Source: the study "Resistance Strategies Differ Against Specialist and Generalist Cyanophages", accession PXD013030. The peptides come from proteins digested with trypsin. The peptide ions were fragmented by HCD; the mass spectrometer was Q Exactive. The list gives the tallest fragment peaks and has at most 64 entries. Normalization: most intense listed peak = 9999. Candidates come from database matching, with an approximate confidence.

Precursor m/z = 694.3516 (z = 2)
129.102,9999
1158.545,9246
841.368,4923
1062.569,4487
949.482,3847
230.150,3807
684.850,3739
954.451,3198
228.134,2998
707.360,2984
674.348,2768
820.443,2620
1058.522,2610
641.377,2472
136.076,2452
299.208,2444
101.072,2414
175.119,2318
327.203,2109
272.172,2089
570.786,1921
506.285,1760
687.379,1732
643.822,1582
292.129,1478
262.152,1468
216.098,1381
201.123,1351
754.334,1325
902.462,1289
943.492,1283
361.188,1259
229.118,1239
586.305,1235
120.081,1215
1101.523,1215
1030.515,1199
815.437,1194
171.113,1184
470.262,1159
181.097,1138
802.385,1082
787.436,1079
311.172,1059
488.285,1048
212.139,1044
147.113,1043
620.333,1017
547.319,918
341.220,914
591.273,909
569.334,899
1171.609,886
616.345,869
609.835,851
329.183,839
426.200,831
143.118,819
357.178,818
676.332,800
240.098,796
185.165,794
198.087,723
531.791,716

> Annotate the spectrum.
1158.545 = y10+, 841.368 = y7+, 230.150 = b2+, 954.451 = y8+, 136.076 = Imm-Y, 175.119 = y1+, 643.822 = y11++, 262.152 = y2+, 754.334 = y6+, 120.081 = Imm-F, 1101.523 = y9+, 212.139 = b2-H2O+, 547.319 = b5+, 591.273 = y5+, 616.345 = b6-H2O+

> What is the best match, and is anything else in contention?
TKGFISYAEESR
P(correct): 0.90
Probable second peptide in the scan: VAGVLEISNPHPR (2+), giving 171.113 = b2+, 228.134 = b3+, 272.172 = y2+, 327.203 = b4+, 506.285 = y4+, 707.360 = y6+, 820.443 = y7+, 949.482 = y8+, 1062.569 = y9+